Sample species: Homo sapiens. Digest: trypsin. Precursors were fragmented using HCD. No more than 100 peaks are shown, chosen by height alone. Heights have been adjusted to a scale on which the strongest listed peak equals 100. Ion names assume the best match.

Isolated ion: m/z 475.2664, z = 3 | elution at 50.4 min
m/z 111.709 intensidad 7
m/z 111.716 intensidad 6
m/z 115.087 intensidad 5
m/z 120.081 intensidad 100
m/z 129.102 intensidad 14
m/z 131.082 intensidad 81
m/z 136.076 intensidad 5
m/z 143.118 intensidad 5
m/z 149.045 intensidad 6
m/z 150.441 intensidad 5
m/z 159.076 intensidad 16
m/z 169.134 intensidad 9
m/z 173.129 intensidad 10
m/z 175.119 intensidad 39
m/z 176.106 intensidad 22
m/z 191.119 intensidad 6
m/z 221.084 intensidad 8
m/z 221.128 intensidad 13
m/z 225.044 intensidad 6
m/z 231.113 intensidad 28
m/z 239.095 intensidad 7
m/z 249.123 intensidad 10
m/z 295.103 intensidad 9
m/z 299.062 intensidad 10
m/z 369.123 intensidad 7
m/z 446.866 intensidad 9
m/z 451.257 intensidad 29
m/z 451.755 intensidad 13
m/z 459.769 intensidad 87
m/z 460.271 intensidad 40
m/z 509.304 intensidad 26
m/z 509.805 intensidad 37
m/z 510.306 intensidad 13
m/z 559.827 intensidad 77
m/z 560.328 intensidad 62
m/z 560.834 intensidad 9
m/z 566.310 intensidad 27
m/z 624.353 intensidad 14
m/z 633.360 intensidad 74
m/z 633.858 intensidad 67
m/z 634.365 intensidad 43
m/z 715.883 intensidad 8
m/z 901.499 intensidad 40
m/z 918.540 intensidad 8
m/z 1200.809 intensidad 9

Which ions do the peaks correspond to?
175.119 y1 | 566.310 y4 | 459.769 y7++ | 509.304 y8++ | 559.827 y9++ | 633.360 y10++ | 159.076 b2 | 901.499 y7-NH3 | 451.257 y7-NH3++ | 624.353 y10-H2O++ | 131.082 a2 | 221.128 int. FT-CO | 231.113 int. FT-H2O | 249.123 int. FT | 120.081 imm(F) | 451.755 y7-NH3++ isotope | 460.271 y7++ isotope | 560.328 y9++ isotope | 560.834 y9++ 2nd isotope | 633.858 y10++ isotope | 634.365 y10++ 2nd isotope

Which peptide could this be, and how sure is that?
SAFTVPVRPFFR
How sure: 99%

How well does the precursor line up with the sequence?
The calculated value is m/z 475.2663, and the resulting error is +0.1 ppm.

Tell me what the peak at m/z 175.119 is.
At m/z 175.119: y1, corresponding to the last residue (R), charge 1+.